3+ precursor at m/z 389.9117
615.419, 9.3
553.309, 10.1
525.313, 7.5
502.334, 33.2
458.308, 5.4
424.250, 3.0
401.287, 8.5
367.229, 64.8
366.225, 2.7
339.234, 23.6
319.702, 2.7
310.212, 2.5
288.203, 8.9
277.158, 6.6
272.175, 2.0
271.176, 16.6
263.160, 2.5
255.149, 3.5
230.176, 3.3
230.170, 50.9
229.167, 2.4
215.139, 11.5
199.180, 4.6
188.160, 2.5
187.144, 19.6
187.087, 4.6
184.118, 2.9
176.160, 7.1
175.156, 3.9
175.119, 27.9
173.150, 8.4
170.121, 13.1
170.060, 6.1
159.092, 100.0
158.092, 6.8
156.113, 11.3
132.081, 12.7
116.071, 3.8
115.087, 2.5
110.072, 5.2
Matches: {"(+229.16)-HWITIIR": "near certain, 99%"}
Mods: a TMT 6/10/11-plex tag on the N-terminus
Formula: C53[13C]4H91N14[15N]O11
Calculated mass: 1166.7127 Da
Precursor error: +0.5 ppm
Explained intensity: 79%
Order taken from the database: none
Matched peaks: y1 = 175.119, y2 = 288.203, y3 = 401.287, y4 = 502.334, y5 = 615.419, b1 = 367.229, b1++ = 184.118, b2 = 553.309, b2++ = 277.158, y1-NH3 = 158.092, y2-NH3 = 271.176, a1 = 339.234, a2 = 525.313, internal IT-CO = 187.144, internal IT = 215.139, imm(H) = 110.072, imm(W) = 159.092, whole tag = 230.170

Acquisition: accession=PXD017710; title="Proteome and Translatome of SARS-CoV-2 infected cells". The sample comes from Homo sapiens. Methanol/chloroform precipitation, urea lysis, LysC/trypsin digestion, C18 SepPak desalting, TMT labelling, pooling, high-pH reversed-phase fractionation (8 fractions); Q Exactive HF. Sample details: run type: fraction series; material: cells; fraction: 8. Proteolysis was carried out with trypsin. Spectra from Q Exactive HF, fragmentation method HCD.